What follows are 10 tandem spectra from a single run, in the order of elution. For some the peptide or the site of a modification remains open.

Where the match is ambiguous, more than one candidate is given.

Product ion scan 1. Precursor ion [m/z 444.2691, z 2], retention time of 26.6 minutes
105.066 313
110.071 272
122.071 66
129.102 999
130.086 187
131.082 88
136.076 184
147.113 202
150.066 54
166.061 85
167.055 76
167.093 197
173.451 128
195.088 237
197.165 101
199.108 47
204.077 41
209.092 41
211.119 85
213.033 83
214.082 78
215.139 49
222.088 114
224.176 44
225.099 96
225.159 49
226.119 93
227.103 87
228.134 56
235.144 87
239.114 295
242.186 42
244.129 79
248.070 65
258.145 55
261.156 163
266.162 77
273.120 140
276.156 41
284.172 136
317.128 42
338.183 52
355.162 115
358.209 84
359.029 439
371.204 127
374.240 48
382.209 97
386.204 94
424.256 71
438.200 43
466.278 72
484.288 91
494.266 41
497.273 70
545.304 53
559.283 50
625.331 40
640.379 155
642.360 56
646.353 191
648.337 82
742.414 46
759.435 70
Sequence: KLTGNLNK
Confidence: 99%
Molecular formula: C38H70N12O12
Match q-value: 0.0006
Observed mass: 886.524 Da
Labelled peaks: y1-H2O = 129.102; y1 = 147.113; y6 = 646.353; y1-NH3 = 130.086; y2 = 261.156; y2-NH3 = 244.129; y7 = 759.435; b5-NH3 = 497.273; y5 = 545.304; b2-NH3 = 225.159; y3 = 374.240; y7-NH3 = 742.414; b2-H2O = 224.176; b2 = 242.186

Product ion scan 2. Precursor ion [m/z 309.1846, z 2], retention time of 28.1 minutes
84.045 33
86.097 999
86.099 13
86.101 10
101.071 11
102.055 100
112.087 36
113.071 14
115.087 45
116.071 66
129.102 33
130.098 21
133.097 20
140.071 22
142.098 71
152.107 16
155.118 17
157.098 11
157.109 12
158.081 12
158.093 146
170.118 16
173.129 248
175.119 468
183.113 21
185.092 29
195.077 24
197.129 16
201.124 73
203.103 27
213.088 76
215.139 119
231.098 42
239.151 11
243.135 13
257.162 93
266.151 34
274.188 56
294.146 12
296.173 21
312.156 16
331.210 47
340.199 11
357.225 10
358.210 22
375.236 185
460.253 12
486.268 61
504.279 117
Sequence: LSVGGGK
Confidence: 75%
Observed mass: 616.355 Da
Labelled peaks: Imm-L/I = 86.097; a2 = 173.129; y6 = 504.279; b2 = 201.124; y6-H2O = 486.268; y1-H2O = 129.102; b2-H2O = 183.113; internal-VG = 157.098

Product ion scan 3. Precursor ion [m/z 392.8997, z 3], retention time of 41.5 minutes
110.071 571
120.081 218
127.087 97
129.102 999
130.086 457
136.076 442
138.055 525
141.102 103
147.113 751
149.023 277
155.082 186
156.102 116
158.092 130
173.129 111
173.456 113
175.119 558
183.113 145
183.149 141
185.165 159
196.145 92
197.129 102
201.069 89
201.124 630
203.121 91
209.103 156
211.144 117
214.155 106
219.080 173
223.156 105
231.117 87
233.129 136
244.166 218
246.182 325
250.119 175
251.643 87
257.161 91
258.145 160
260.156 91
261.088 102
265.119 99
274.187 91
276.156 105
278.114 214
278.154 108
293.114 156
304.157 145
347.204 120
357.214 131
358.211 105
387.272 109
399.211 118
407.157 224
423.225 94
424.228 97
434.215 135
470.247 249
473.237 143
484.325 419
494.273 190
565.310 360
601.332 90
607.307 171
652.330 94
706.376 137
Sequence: KAHNLEPIVR
Confidence: 90%
Molecular formula: C52H89N17O14
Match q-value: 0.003
Observed mass: 1175.677 Da
Labelled peaks: Imm-H = 110.071; y1 = 175.119; y4 = 484.325; b2-NH3 = 183.113; b4-NH3 = 434.215; y1-NH3 = 158.092; y3 = 387.272; y2-NH3 = 257.161; y2 = 274.187

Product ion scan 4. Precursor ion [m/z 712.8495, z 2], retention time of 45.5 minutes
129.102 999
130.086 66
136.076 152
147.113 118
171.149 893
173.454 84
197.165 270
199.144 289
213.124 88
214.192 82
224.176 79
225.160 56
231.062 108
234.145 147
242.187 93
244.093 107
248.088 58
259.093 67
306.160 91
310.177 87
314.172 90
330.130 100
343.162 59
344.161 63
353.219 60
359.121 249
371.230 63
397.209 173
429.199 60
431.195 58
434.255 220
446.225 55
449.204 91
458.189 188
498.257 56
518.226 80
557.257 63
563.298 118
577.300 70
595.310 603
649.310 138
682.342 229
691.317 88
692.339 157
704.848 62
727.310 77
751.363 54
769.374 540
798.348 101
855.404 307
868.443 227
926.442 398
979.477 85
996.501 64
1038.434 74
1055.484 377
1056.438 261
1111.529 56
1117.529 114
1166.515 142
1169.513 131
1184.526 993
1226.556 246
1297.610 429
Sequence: VVDDQVSSPTYSK
Confidence: 99%
Molecular formula: C61H97N15O24
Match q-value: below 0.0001
Observed mass: 1423.684 Da
Labelled peaks: y1-H2O = 129.102; a2 = 171.149; y5 = 595.310; y7 = 769.374; b2 = 199.144; internal-DDQ = 359.121; y11 = 1226.556; y6 = 682.342; y8 = 868.443; internal-VDDQ = 458.189; y3 = 397.209; Imm-Y = 136.076; y2 = 234.145; y1 = 147.113; internal-VDD = 330.130; internal-SPTY = 449.204; b3 = 314.172; y9-NH3 = 979.477; y5-H2O = 577.300; y1-NH3 = 130.086; y9 = 996.501; b5 = 557.257; b4 = 429.199; internal-DQV = 343.162; y4 = 498.257; y10 = 1111.529; y7-H2O = 751.363
Apparently also in the isolation window: KIEEAYEEMRK/2 at m/z 713.36, with b2 = 242.187; b3 = 371.230; y3 = 434.255; y4 = 563.298; y5 = 692.339; y6 = 855.404; y7 = 926.442; y8 = 1055.484; y9 = 1184.526; y10 = 1297.610

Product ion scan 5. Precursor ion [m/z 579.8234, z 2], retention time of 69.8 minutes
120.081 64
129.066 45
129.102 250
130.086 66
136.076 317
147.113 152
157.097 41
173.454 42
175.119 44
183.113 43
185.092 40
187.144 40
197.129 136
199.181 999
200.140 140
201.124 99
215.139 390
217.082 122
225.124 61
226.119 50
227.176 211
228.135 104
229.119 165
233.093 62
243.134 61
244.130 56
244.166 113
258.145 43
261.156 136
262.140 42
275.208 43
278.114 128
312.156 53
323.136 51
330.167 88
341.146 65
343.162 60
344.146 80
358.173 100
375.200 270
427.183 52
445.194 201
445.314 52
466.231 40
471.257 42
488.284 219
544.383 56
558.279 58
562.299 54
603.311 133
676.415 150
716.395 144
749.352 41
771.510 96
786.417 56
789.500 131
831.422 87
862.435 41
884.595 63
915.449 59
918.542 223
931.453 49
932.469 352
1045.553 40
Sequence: IITDLDLNNK
Confidence: 50%
Next best: LITDLDLNNK, probability 50%
Observed mass: 1157.632 Da
Labelled peaks under the best match: a2 = 199.181; internal-IT = 215.139; y8 = 932.469; y3 = 375.200; y1-H2O = 129.102; y4 = 488.284; b2 = 227.176; internal-TDLD = 445.194; internal-DL = 229.119; y1 = 147.113; y6 = 716.395; internal-LN-CO = 200.140; internal-IT-H2O = 197.129; y2 = 261.156; y5 = 603.311; internal-TD = 217.082; internal-LN = 228.135; y3-NH3 = 358.173; internal-DL-CO = 201.124; internal-ITD = 330.167; y7 = 831.422; internal-DLD = 344.146; y1-NH3 = 130.086; internal-DLN = 343.162; y8-NH3 = 915.449; y2-NH3 = 244.130; internal-ITD-H2O = 312.156; y4-NH3 = 471.257; y9 = 1045.553; internal-IT-CO = 187.144

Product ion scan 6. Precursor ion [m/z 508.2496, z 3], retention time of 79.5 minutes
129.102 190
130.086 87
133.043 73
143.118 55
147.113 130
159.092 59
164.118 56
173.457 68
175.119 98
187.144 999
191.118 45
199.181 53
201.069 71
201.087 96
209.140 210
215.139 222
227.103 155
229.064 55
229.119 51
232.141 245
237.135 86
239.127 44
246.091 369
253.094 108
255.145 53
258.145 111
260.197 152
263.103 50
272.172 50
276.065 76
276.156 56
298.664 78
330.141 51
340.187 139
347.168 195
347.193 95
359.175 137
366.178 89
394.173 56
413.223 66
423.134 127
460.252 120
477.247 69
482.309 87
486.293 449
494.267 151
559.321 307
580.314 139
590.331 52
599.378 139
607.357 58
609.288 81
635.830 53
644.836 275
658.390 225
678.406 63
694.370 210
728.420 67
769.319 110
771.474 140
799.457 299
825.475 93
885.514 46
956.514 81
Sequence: KLHDLFC[Carbamidomethyl]DFAEK
Confidence: 90%
Molecular formula: C69H103N17O20S
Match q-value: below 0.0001
Observed mass: 1521.727 Da
Labelled peaks: y1-H2O = 129.102; y1 = 147.113; y2-H2O = 258.145; y6 = 769.319; y3 = 347.193; y1-NH3 = 130.086; y5 = 609.288; Imm-C(cam) = 133.043; b4-NH3 = 477.247; b5 = 607.357; y2 = 276.156; b5-NH3 = 590.331; b4-NH3^2 = 239.127
Apparently also in the isolation window: TLAELPELK/2 at m/z 507.30, with b2 = 215.139; y2 = 260.197; y4 = 486.293; y5 = 599.378; y6 = 728.420; y7 = 799.457

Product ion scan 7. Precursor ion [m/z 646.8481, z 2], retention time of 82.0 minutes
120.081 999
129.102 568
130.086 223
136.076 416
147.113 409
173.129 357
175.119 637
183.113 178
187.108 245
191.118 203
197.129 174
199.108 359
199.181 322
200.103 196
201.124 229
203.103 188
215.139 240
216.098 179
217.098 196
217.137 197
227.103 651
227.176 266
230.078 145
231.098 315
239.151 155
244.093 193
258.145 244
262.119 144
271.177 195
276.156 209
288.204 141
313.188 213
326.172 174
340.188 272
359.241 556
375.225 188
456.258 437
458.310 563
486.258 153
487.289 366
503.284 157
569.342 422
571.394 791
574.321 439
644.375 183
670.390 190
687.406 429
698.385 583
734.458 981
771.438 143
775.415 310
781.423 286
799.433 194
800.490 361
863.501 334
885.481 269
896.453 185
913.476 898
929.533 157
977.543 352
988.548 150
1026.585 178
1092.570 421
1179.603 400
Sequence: LSDNEYLVAIR
Confidence: 99%
Molecular formula: C57H93N15O19
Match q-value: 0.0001
Observed mass: 1291.682 Da
Labelled peaks: y6 = 734.458; y5 = 571.394; y1 = 175.119; y4 = 458.310; y3 = 359.241; y9 = 1092.570; Imm-Y = 136.076; y10 = 1179.603; a2 = 173.129; y8 = 977.543; y7 = 863.501; b2 = 201.124; y2-NH3 = 271.177; b2-H2O = 183.113; y2 = 288.204

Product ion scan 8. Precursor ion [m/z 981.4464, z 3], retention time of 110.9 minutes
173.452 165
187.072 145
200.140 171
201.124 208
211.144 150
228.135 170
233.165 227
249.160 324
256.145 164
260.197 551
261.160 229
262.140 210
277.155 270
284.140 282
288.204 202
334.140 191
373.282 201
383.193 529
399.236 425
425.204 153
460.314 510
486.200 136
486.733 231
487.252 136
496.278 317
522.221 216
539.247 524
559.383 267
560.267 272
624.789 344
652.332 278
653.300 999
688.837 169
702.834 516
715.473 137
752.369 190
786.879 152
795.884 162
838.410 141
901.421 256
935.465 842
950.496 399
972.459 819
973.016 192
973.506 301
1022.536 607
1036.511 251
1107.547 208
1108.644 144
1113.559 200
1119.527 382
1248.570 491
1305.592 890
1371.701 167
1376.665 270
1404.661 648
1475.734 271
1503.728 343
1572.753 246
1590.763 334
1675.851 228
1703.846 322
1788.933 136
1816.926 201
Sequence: FGTTDIGYYFNADQNQATPWINYDK
Confidence: 90%
Molecular formula: C135H184N32O43
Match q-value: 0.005
Observed mass: 2941.317 Da
Labelled peaks: y7 = 935.465; y4 = 539.247; y5 = 652.332; y8 = 1036.511; b5 = 522.221; y2 = 262.140; y9 = 1107.547; y3 = 425.204; y6 = 838.410
Apparently also in the isolation window: RIEPSSC[Carbamidomethyl]AAFEGVVSLLK/2 at m/z 982.02, with y2 = 260.197; y3 = 373.282; b3 = 399.236; y4 = 460.314; y5 = 559.383; y7 = 715.473; b8 = 901.421; b9 = 972.459; b10 = 1119.527; b11 = 1248.570; b12 = 1305.592; b13 = 1404.661; b14 = 1503.728; b15 = 1590.763; b16 = 1703.846; b17 = 1816.926

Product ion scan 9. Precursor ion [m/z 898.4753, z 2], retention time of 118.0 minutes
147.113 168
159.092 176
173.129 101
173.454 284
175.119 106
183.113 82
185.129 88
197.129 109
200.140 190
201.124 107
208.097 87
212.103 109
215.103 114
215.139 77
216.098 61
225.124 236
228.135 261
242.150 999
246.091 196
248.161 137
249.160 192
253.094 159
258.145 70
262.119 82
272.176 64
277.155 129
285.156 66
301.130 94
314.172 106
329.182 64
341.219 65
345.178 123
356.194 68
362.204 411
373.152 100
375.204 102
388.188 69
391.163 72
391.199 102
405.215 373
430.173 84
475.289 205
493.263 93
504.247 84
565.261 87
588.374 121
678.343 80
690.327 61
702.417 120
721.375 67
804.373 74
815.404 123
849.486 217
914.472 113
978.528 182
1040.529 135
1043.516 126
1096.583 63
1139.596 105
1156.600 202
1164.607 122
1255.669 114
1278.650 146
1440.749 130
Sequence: LQYLNWEFNLINTK
Confidence: 99%
Molecular formula: C85H126N20O23
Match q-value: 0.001
Observed mass: 1794.936 Da
Labelled peaks: b2 = 242.150; y3 = 362.204; b3 = 405.215; internal-LN = 228.135; b2-NH3 = 225.124; y7 = 849.486; y4 = 475.289; internal-YL-CO = 249.160; internal-LN-CO = 200.140; y8 = 978.528; Imm-W = 159.092; y1 = 147.113; y10 = 1278.650; y2 = 248.161; internal-YL = 277.155; y3-NH3 = 345.178; y9 = 1164.607; y5 = 588.374; y6 = 702.417; internal-YLN = 391.199; internal-FNL = 375.204; internal-EFN-H2O = 373.152; internal-NW = 301.130; internal-EFNL = 504.247; internal-NWE = 430.173; internal-FN = 262.119; internal-EFN = 391.163; b3-NH3 = 388.188; internal-NLI = 341.219; internal-INT = 329.182; internal-NT = 216.098

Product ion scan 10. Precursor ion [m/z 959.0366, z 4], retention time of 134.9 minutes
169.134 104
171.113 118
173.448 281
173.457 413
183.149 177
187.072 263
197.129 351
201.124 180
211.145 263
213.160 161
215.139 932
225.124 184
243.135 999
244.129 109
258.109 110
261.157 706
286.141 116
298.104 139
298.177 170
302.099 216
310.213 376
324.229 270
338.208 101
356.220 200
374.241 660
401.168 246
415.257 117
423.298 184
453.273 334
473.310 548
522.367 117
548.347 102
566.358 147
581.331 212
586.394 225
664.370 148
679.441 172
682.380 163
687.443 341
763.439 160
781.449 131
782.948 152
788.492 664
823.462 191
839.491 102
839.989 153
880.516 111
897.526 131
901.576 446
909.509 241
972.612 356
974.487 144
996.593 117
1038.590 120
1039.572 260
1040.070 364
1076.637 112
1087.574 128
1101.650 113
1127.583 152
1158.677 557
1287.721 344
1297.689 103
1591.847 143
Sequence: ELLPLLEQTVQMSKPVLIVADDIEGEALTTLVINK
Confidence: 90%
Molecular formula: C172H294N40O55S
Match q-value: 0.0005
Observed mass: 3832.117 Da
Labelled peaks: b2 = 243.135; a2 = 215.139; y2 = 261.157; y7 = 788.492; y3 = 374.241; y11 = 1158.677; y4 = 473.310; y8 = 901.576; internal-PVL = 310.213; y9 = 972.612; internal-PV = 197.129; y12 = 1287.721; y6 = 687.443; b4 = 453.273; internal-LLP = 324.229; internal-AD = 187.072; internal-LP = 211.145; internal-VADD = 401.168; y5 = 586.394; internal-ADD = 302.099; internal-PLLEQ = 581.331; b3 = 356.220; internal-PVLI = 423.298; b2-H2O = 225.124; internal-TV = 201.124; internal-LP-CO = 183.149; b6 = 679.441; internal-PLLEQT = 682.380; internal-VL = 213.160; b5 = 566.358; internal-VA = 171.113; internal-TTLV = 415.257; internal-PVLIV = 522.367; internal-VAD = 286.141; y10 = 1101.650; internal-EQ = 258.109; y2-NH3 = 244.129; internal-PV-CO = 169.134; b5-H2O = 548.347; b3-H2O = 338.208

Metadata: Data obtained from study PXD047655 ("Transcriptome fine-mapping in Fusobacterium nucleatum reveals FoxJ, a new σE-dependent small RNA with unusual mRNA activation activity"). Material from Fusobacterium nucleatum subsp. nucleatum ATCC 23726 was analysed. The sample: strain: ATCC 23726; material: cells; genome: NZ_CP028109.1. The peptides result from digestion with trypsin. Tandem mass spectra were obtained on Orbitrap Fusion by means of HCD fragmentation.